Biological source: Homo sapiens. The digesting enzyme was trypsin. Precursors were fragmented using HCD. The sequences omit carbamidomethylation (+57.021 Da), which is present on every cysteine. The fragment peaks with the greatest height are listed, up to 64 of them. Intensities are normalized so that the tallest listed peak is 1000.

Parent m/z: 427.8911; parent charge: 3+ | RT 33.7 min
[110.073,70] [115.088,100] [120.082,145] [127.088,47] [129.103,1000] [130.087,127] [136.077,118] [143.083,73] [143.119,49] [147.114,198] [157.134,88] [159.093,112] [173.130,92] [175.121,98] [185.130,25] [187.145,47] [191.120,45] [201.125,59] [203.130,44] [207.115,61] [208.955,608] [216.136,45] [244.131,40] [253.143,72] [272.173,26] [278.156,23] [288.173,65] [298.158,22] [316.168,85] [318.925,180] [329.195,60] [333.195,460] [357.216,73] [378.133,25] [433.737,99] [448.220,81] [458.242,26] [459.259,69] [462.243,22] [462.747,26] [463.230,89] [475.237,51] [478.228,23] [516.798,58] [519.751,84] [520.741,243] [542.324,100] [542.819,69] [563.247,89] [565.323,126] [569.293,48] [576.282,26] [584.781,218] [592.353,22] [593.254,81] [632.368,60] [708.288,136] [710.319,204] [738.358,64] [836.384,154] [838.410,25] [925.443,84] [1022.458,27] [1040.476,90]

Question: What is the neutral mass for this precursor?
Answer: 1280.651 Da; that is (m/z − 1.00728) times 3.

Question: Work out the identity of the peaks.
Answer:
ion	m/z
imm(F)	120.082
y1-H2O	129.103
y1-NH3	130.087
y1	147.114
imm(W)	159.093
y2-NH3	316.168
y2	333.195
b3	357.216
int FDD	378.133
y3	448.220
int KDSK	459.259
y7++	463.230
b8++	475.237
y8++	520.741
y4	563.247
y9-NH3++	576.282
y9++	584.781
y5	710.319
y6	838.410
y7	925.443
y8-H2O	1022.458
y8	1040.476

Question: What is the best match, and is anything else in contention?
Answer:
1. IKDSKFDDWK (99%)